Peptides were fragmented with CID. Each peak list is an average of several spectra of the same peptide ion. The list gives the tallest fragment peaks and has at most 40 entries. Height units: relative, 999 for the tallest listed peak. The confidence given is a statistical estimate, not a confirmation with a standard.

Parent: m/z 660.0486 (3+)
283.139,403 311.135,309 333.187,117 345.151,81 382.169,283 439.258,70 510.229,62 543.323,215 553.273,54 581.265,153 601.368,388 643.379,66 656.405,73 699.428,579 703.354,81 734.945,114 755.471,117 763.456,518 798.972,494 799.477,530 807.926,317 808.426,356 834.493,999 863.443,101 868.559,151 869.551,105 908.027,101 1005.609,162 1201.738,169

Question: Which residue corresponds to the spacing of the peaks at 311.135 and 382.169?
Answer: The residue matching the gap of 71.034 is alanine (A), residue mass 71.037.

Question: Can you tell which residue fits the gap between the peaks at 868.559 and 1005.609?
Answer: The gap comes to 137.050. The residue that fits is histidine (H), residue mass 137.059.

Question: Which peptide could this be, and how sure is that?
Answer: YFAAGAPVPVHLVLPIWK 0.99

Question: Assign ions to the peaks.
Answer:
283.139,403 [a2] 311.135,309 [b2] 333.187,117 [y2] 345.151,81 [n/a] 382.169,283 [b3] 439.258,70 [n/a] 510.229,62 [b5] 543.323,215 [y4] 553.273,54 [a6] 581.265,153 [b6] 601.368,388 [y10 2+] 643.379,66 [PVPVHL internal] 656.405,73 [y5] 699.428,579 [y12 2+] 703.354,81 [n/a] 734.945,114 [y13 2+] 755.471,117 [y6] 763.456,518 [y14 2+] 798.972,494 [y15 2+] 799.477,530 [y15 2+ 13C] 807.926,317 [n/a] 808.426,356 [n/a] 834.493,999 [y16 2+] 863.443,101 [n/a] 868.559,151 [y7] 869.551,105 [y7 13C] 908.027,101 [y17 2+] 1005.609,162 [y8] 1201.738,169 [y10]

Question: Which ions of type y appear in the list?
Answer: y2, y4, y5, y6, y7, y8, y10, y12, y13, y14, y15, y16 and y17.